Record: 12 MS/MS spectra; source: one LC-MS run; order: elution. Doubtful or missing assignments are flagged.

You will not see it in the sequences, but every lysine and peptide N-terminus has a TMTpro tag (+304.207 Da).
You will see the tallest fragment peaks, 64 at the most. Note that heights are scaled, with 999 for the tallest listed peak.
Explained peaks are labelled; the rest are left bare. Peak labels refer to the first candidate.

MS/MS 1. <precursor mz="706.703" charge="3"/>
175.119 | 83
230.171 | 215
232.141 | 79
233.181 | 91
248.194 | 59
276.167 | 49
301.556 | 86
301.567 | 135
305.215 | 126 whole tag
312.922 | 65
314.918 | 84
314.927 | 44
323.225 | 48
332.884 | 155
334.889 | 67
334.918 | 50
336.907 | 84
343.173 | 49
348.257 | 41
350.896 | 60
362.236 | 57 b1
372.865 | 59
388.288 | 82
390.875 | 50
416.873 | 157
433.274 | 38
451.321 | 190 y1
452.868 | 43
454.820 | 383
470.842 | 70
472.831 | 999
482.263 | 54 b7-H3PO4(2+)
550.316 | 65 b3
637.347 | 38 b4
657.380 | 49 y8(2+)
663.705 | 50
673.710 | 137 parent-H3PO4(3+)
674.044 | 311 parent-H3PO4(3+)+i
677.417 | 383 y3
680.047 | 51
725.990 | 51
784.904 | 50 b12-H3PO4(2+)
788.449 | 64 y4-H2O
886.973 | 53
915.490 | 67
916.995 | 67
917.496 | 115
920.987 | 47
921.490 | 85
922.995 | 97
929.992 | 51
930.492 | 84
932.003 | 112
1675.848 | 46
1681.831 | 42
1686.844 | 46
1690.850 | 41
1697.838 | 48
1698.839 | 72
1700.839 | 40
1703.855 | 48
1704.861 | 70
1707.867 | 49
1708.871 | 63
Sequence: GSTSS[Phospho]TRLHEPEK as its M+1 isotope - likely, 70% / GSTS[Phospho]STRLHEPEK as its M+1 isotope - long shot, 15%
Measured neutral mass: 2117.087 Da (M+1 peak)

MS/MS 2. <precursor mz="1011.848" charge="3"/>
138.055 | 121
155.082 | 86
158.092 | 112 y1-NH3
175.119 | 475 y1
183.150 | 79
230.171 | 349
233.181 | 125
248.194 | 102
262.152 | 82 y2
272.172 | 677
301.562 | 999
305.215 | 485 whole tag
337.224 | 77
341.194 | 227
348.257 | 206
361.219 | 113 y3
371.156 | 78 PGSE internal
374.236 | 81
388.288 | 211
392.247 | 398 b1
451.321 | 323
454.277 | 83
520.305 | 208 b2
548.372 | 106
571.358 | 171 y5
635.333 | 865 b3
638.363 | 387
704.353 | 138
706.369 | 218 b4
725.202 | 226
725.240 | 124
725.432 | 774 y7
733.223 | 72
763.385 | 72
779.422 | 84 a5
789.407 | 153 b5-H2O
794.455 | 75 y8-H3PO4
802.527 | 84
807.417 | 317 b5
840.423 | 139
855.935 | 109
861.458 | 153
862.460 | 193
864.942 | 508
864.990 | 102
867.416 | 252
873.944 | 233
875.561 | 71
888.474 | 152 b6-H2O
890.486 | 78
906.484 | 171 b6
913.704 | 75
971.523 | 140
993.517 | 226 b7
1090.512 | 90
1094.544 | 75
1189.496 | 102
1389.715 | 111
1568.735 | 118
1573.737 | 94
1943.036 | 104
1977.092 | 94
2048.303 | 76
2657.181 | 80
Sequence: SQDATVSPGSEQSEKS[Phospho]PGPIVSR as its M+2 isotope - very likely, 90%
Intensity explained: 39%
Measured neutral mass: 3032.522 Da (M+2 peak)

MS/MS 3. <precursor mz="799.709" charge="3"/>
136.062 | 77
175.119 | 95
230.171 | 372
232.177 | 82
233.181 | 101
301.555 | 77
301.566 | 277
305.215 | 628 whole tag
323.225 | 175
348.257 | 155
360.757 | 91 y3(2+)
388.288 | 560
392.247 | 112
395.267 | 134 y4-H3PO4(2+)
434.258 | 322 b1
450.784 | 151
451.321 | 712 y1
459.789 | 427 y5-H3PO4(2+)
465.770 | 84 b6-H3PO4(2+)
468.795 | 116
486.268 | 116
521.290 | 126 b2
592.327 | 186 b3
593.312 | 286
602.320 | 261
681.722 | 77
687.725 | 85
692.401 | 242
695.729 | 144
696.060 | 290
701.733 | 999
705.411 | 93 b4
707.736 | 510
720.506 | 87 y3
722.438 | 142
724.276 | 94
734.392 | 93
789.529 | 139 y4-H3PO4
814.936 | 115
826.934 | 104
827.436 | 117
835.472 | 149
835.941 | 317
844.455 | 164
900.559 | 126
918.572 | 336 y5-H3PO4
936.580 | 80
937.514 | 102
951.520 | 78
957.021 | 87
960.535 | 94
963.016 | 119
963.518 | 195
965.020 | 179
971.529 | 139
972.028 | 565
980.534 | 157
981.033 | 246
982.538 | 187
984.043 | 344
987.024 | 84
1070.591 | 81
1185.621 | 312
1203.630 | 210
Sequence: ESALS[Phospho]RAS[Phospho]DES[Phospho]LRK - long shot, 35%
Measured neutral mass: 2396.105 Da

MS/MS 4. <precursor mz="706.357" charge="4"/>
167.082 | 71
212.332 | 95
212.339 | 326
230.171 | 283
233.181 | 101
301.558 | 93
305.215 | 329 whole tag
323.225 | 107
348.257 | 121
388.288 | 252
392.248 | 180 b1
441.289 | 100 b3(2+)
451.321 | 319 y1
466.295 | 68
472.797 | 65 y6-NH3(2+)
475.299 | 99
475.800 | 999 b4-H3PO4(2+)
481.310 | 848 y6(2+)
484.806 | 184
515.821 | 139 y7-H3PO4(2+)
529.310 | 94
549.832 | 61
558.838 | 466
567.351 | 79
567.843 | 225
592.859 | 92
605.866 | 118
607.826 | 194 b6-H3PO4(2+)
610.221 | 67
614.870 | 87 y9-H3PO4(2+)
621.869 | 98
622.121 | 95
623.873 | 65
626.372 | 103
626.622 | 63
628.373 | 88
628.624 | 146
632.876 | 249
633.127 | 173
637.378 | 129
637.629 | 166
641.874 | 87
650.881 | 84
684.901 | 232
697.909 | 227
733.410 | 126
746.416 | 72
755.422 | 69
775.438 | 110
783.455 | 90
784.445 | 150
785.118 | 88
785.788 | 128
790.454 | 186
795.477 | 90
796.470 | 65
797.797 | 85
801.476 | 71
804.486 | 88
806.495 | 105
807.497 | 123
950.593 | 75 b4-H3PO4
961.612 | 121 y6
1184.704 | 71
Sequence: SGKS[Phospho]PS[Phospho]PSPTS[Phospho]PGSLRK - long shot, 35% / SGKS[Phospho]PSPS[Phospho]PTS[Phospho]PGSLRK - long shot, 30% / SGKSPS[Phospho]PS[Phospho]PTS[Phospho]PGSLRK - long shot, 15%
Measured neutral mass: 2821.399 Da

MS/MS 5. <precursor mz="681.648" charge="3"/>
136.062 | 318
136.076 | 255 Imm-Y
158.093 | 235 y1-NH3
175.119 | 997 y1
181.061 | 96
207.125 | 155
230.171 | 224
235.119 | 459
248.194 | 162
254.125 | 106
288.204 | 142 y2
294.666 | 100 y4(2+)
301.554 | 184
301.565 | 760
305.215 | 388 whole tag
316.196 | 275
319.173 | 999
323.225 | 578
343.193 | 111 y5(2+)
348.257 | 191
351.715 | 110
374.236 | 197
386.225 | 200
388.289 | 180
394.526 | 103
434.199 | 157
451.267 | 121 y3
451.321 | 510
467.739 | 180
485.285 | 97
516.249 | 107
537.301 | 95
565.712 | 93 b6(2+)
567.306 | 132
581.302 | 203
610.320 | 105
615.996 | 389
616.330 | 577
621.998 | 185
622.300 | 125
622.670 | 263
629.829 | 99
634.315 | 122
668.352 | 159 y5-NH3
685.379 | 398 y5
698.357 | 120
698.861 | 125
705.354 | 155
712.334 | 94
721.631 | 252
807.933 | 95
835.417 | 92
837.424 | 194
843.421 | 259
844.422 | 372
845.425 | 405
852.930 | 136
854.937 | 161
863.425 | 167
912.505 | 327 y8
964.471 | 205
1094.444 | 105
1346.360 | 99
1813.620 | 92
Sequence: SY[Phospho]GS[Phospho]RN[Deamidated]GGIPHYLR as its M+1 isotope - toss-up, 55% / S[Phospho]YGS[Phospho]RNGGIPHYLR as its M+2 isotope - long shot, 10%
Measured neutral mass: 2041.922 Da (M+1 peak)

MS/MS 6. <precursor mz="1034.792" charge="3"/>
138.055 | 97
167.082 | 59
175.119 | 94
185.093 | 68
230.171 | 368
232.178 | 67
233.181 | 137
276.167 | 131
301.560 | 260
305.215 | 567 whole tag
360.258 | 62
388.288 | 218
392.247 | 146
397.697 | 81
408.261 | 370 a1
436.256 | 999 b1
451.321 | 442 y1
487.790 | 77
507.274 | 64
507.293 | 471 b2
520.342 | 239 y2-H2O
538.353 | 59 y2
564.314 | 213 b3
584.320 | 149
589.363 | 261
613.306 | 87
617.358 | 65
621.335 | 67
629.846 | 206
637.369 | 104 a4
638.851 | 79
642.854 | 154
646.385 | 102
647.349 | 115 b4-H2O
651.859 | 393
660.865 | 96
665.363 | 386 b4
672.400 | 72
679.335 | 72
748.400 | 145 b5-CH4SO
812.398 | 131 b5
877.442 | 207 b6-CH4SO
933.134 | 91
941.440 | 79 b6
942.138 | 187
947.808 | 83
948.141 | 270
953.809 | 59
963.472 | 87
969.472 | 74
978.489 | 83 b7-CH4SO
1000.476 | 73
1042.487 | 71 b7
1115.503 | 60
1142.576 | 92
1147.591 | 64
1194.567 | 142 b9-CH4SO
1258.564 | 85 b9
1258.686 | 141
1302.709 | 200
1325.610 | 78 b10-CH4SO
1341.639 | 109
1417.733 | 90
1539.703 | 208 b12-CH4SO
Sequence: MAGTM[Oxidation]ETSEMVN[Deamidated]GAAEQRT[Phospho]S[Phospho]SK as its M+1 isotope - likely, 65% / MAGTM[Oxidation]ETSEMVNGAAEQ[Deamidated]RT[Phospho]S[Phospho]SK as its M+1 isotope - long shot, 5%
Measured neutral mass: 3101.354 Da (M+1 peak)

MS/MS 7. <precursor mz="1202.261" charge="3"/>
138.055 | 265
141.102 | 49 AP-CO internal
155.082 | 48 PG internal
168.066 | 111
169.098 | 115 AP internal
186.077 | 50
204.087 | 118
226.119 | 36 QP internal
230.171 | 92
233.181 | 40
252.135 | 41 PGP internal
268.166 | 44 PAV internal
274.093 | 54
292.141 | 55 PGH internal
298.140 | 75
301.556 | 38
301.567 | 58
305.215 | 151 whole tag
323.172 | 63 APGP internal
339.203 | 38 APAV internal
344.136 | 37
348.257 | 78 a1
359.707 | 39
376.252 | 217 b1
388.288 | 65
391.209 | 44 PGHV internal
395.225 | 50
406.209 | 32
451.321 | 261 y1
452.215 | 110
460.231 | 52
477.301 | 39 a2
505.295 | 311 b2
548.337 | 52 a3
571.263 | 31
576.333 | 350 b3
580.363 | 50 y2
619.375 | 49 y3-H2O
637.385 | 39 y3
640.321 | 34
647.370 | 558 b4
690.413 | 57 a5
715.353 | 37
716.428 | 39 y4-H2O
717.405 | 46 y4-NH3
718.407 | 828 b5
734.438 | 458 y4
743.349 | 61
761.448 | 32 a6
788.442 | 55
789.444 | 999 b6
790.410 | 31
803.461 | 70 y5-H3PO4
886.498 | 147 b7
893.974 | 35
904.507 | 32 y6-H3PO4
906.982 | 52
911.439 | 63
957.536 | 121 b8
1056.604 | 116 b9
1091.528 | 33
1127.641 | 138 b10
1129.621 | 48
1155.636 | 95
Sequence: AEAAAAPAVAPGPAQPGHVS[Phospho]PTPATTS[Phospho]PGEK as its M+1 isotope - likely, 65% / AEAAAAPAVAPGPAQPGHVSPT[Phospho]PATTS[Phospho]PGEK as its M+1 isotope - long shot, 20% / AEAAAAPAVAPGPAQPGHVSPTPAT[Phospho]TS[Phospho]PGEK as its M+1 isotope - long shot, 10%
Measured neutral mass: 3603.761 Da (M+1 peak)

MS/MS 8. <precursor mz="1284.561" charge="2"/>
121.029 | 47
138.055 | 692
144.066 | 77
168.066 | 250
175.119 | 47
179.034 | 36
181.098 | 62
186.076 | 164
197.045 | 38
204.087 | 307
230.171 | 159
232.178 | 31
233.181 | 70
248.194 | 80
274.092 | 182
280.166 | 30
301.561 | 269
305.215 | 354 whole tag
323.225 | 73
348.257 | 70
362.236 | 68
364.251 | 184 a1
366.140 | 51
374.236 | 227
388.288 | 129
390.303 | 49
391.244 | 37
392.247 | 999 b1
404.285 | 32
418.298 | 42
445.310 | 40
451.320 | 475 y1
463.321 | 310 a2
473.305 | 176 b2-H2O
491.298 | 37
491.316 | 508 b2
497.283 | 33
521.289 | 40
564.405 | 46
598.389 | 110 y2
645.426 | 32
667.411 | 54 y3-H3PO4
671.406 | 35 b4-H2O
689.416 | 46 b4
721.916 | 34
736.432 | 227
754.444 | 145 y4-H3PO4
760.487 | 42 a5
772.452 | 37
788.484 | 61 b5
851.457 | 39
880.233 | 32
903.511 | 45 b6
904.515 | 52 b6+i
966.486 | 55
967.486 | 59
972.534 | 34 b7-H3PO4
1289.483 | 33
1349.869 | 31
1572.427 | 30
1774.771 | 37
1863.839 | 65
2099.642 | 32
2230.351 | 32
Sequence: SVPTVDS[Phospho]GNEDDDSS[Phospho]FK as its M+1 isotope - likely, 80% / SVPTVDS[Phospho]GNEDDDS[Phospho]SFK as its M+1 isotope - long shot, 15%
Measured neutral mass: 2567.107 Da (M+1 peak)

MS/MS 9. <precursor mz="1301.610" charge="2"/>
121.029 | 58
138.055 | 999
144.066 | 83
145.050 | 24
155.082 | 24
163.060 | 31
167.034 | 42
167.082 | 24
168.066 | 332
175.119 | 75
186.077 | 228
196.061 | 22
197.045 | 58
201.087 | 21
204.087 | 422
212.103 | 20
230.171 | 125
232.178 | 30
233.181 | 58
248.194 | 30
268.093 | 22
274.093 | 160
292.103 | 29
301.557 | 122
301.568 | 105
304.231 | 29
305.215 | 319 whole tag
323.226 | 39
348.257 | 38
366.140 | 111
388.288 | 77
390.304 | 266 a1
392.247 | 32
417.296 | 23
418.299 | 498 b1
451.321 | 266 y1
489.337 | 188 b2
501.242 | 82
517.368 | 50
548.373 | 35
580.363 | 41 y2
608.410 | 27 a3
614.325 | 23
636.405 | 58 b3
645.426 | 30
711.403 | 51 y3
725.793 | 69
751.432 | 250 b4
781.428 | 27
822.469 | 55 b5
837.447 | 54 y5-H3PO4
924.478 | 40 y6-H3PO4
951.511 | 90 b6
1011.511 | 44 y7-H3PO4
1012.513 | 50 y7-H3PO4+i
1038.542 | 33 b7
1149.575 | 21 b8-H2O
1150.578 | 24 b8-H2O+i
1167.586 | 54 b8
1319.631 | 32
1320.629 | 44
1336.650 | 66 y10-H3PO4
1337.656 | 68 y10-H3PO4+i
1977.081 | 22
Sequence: IAFDAESEPNNSSGS[Phospho]MEK as its M+1 isotope - likely, 80% / IAFDAESEPNNSS[Phospho]GSMEK as its M+1 isotope - long shot, 15%
Measured neutral mass: 2601.205 Da (M+1 peak)

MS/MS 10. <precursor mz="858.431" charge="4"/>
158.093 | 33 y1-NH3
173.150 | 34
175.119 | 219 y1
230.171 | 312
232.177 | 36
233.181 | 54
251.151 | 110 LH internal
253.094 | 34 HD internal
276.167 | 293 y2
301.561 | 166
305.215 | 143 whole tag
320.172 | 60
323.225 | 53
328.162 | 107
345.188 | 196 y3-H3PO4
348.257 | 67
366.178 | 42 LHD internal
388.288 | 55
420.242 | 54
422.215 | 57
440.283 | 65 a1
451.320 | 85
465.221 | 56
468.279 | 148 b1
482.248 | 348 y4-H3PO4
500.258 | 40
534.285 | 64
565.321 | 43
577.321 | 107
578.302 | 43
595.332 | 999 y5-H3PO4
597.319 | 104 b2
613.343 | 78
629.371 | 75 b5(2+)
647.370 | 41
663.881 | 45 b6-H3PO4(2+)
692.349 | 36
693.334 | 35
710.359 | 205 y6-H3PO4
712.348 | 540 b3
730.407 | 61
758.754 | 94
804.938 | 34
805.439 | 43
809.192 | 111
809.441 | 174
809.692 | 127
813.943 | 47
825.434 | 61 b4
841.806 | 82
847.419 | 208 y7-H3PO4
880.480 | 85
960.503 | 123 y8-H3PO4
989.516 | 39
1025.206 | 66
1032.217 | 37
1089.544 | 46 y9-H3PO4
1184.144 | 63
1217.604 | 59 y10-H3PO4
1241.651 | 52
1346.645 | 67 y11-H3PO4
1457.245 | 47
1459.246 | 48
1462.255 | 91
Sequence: YEDIKS[Phospho]KEEQELHDIHS[Phospho]TR as its M+1 isotope - very likely, 95%
Intensity explained: 58%
Measured neutral mass: 3429.695 Da (M+1 peak)

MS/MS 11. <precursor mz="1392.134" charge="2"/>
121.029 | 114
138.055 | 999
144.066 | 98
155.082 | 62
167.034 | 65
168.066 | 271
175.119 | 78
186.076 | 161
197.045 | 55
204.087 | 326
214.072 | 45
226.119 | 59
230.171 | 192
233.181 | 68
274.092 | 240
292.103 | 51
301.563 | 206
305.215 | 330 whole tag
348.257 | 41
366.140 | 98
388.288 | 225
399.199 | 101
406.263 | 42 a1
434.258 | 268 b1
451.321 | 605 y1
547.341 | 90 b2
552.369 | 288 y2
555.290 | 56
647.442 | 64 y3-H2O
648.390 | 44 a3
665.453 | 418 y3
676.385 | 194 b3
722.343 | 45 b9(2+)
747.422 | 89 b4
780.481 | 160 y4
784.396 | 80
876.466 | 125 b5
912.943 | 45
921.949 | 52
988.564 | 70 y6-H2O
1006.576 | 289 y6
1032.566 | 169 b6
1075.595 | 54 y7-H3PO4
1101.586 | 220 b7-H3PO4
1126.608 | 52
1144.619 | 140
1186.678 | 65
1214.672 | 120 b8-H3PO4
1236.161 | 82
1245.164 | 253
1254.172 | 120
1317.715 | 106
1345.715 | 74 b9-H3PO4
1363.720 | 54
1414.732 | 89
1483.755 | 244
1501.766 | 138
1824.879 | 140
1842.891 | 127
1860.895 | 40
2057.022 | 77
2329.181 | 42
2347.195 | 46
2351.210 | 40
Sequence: ELEAERS[Phospho]LMS[Phospho]S[Phospho]PEDLTK - very likely, 95%
Intensity explained: 40%
Measured neutral mass: 2782.253 Da

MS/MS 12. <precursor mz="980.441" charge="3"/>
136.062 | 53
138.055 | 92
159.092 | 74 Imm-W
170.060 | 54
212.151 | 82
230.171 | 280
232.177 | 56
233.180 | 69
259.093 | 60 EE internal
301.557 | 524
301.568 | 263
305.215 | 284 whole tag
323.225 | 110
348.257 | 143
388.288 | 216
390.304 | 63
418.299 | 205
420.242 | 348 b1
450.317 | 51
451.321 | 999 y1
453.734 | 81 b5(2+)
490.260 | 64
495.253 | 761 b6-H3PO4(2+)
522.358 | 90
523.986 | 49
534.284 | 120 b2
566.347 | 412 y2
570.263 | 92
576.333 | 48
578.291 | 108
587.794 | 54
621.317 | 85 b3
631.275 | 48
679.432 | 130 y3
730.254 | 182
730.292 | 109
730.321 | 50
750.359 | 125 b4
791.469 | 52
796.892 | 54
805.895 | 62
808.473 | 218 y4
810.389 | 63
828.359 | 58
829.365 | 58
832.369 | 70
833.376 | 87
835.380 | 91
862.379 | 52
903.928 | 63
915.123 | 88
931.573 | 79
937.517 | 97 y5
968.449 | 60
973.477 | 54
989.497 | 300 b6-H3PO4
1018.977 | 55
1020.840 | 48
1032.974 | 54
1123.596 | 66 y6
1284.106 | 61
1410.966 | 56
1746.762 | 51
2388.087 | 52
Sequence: DNSERT[Phospho]PSFTS[Phospho]EWEEIDK as its M+1 isotope - long shot, 35% / DNSERT[Phospho]PS[Phospho]FTSEWEEIDK as its M+1 isotope - long shot, 30% / DNSERT[Phospho]PSFT[Phospho]SEWEEIDK as its M+1 isotope - long shot, 30%
Measured neutral mass: 2938.301 Da (M+1 peak)

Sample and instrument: Organism of origin: Mus musculus. Brains lysed, digested, labeled with 16 TMT tags and pooled; basic pH RP fractionation, 95% phosphopeptide enrichment and 5% whole proteome; nano-LC 2.5 h (proteome) or 4 h (phospho) gradient on Q Exactive HF. Experimental condition: material: brain. The digest was prepared with trypsin. The spectra come from Q Exactive HF, and fragmentation was by HCD.